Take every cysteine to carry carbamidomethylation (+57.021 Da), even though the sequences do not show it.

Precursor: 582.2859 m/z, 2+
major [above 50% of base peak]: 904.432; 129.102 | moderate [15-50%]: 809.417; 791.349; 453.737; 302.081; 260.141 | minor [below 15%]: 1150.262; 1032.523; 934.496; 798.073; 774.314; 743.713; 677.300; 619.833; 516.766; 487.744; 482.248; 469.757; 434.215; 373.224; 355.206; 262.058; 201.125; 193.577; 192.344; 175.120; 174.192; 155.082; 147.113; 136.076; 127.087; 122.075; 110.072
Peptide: MKLNNECVR
Est. probability: 99%
Also possible: n/a
Modifications: only the fixed ones
Precursor error: -1.2 ppm
Share of listed intensity explained: 38%
Bond coverage: 6 of 8
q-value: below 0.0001
Measured neutral mass: 1162.557 Da
Order taken from the database: N5-E6, C7-V8
What each peak is: 175.120 (y1), 260.141 (b2), 373.224 (b3), 434.215 (y3), 516.766 (y8(2+)), 677.300 (y5), 774.314 (y6-NH3), 791.349 (y6), 904.432 (y7), 1032.523 (y8)

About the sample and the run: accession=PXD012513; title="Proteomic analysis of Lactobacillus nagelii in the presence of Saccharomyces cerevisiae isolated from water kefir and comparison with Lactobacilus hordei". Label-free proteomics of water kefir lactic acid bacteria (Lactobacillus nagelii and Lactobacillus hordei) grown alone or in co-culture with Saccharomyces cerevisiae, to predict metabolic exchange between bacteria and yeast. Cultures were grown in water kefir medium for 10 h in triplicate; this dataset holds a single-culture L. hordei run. Experimental condition: organism: Liquorilactobacillus hordei; strain: TMW 1.1822; material: whole culture cells; treatment: none (single culture); time: 10 hour; medium: water kefir medium. Digestion of the proteins employed trypsin. Setup: Q Exactive HF, HCD.